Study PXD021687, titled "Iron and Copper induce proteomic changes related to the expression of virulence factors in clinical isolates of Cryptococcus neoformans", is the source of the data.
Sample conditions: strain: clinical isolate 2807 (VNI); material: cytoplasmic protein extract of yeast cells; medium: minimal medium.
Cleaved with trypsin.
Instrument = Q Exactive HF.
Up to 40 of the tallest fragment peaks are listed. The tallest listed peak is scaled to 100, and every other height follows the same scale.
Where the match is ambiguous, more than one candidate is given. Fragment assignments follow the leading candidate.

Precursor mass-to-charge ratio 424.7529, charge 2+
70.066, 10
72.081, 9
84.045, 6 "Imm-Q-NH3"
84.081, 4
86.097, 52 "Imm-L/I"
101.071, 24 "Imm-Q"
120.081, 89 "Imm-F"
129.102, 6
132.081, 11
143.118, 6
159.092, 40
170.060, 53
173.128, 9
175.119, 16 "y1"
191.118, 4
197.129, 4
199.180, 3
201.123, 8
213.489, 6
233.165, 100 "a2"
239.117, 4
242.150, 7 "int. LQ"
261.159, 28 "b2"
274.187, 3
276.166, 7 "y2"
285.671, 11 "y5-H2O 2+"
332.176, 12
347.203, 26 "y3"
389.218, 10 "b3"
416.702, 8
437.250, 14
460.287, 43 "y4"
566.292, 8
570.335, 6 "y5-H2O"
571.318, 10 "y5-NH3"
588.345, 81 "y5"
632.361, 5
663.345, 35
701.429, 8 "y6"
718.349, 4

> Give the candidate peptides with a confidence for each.
FLQLATR
ID confidence: 99%

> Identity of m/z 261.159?
The peak at m/z 261.159 belongs to b2, i.e. the first 2 residues (FL), charge 1+.